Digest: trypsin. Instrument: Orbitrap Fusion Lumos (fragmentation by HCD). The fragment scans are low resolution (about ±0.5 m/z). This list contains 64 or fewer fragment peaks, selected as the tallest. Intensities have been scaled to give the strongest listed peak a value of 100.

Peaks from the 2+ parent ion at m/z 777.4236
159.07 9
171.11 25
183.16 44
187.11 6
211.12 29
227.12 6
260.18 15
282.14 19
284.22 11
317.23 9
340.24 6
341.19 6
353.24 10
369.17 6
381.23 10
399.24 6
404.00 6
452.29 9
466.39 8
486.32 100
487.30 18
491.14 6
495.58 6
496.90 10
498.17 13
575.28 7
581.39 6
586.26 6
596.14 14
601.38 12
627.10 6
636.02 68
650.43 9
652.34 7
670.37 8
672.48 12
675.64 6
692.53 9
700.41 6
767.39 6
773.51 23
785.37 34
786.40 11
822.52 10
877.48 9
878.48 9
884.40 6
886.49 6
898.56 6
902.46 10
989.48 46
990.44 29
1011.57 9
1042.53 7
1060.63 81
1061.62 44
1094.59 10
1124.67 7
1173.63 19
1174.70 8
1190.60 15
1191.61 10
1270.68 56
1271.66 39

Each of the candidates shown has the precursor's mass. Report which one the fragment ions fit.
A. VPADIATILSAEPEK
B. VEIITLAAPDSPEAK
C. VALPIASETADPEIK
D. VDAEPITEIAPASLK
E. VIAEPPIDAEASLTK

(C)
Counting the matched b and y ions gives 3 for A, 0 for B, 17 for C, 4 for D and 3 for E.

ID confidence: 0.99
What each peak is:
y2 260.18
y4 486.32
y5 601.38
y6 672.48
y7 773.51
y8 902.46
y9 989.48
y10 1060.63
y11 1173.63
y12 1270.68
y12(2+) 636.02
y13(2+) 692.53
b2 171.11
b3 284.22
b4 381.23
b7 652.34
y8-H2O 884.40
y10-H2O 1042.53
a4 353.24
a5 466.39
y4 M+1 487.30
y9 M+1 990.44
y10 M+1 1061.62
y11 M+1 1174.70
y12 M+1 1271.66